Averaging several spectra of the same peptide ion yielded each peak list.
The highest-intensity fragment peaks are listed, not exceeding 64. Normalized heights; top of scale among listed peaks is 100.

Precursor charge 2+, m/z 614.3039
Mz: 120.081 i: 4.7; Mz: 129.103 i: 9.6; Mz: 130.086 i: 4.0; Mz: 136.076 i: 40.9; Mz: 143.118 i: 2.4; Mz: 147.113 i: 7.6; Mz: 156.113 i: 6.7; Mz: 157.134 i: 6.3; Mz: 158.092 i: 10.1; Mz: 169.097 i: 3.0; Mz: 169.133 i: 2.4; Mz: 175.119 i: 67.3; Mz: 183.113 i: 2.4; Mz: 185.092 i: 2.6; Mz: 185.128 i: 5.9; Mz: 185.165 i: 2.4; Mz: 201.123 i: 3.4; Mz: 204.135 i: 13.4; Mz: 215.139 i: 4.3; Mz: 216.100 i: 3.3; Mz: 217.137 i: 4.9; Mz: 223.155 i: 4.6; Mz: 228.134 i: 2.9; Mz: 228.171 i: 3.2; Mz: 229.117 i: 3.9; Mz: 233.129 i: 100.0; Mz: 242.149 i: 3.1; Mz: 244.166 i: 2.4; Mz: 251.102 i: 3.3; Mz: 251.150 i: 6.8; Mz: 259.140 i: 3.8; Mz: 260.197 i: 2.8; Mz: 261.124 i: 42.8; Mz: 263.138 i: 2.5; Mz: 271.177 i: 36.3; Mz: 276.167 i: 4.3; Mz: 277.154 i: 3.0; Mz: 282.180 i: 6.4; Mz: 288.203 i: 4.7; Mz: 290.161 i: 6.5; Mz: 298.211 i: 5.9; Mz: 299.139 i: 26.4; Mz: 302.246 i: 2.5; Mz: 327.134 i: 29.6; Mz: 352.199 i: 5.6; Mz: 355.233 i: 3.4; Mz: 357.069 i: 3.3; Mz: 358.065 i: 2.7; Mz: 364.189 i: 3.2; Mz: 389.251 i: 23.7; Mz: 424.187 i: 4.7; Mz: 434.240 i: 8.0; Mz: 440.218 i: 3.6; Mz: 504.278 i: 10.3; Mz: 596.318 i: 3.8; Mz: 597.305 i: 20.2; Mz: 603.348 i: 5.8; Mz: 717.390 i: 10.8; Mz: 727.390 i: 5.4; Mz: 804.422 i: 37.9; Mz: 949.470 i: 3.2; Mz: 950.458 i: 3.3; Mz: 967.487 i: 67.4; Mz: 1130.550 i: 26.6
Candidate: PYYSNVDITR
How sure: secure
Modified residues: none
Share of listed intensity explained: 70%
Bonds covered: 9 of 9
Residues whose order the peaks leave open: none
What each peak is: a2 at 233.129; y8 at 967.487; y1 at 175.119; b2 at 261.124; imm(Y) at 136.076; y7 at 804.422; int. YY at 327.134; y9 at 1130.550; int. YY-CO at 299.139; y3 at 389.251; y6 at 717.390; y4 at 504.278; y1-NH3 at 158.092; y5 at 603.348; b3 at 424.187; int. IT at 215.139; y2 at 276.167; int. DI at 229.117; y2-NH3 at 259.140; int. DI-CO at 201.123; y8-NH3 at 950.458; int. YS at 251.102; y8-H2O at 949.470

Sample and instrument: Organism of origin: Escherichia coli. These are HCD spectra.